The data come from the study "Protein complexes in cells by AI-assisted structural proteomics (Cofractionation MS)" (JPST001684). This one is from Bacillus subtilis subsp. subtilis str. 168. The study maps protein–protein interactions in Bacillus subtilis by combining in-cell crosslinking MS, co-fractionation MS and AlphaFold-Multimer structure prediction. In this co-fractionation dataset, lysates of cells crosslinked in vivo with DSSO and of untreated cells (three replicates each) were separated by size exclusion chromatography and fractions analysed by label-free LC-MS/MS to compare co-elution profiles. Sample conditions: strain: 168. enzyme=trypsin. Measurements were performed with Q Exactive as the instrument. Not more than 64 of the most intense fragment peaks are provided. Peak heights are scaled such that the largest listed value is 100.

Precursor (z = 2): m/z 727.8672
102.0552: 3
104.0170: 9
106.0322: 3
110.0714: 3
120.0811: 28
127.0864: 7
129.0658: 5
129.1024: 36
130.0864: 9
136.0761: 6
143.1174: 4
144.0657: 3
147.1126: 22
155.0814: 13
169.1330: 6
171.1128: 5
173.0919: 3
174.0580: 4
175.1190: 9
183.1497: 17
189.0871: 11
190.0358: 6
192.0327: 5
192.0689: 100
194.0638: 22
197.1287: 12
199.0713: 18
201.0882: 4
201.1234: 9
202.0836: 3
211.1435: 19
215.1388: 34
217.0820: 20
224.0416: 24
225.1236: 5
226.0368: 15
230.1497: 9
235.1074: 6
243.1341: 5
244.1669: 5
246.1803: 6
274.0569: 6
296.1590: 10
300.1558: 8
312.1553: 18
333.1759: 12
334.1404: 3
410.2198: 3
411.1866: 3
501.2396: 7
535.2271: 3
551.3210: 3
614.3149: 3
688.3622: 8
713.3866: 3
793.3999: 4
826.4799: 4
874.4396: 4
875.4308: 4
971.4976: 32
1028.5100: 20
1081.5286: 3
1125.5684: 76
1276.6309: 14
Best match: DTLPGPWNQIGEK, 99%
Mods: none
Chemical formula: C65H99N17O21
Calculated mass: 1453.7201 Da
Share of listed intensity explained: 38%
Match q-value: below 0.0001
Protein match: Small ribosomal subunit protein bS1 homolog (ypfD, P38494)
Taxon: Bacillus subtilis
Order not shown by the fragments: D1-T2, N8-I10, G11-E12
Interpreted peaks: 147.11 y(1)+ | 333.18 y(3)+ | 688.36 y(6)+ | 874.44 y(7)+ | 971.50 y(8)+ | 1028.51 y(9)+ | 1125.57 y(10)+ | 217.08 b(2)+ | 129.10 y(1)-H2O+ | 130.09 y(1)-NH3+ | 199.07 b(2)-H2O+ | 312.16 b(3)-H2O+ | 189.09 a(2)+ | 300.16 IGE internal | 102.06 imm(E)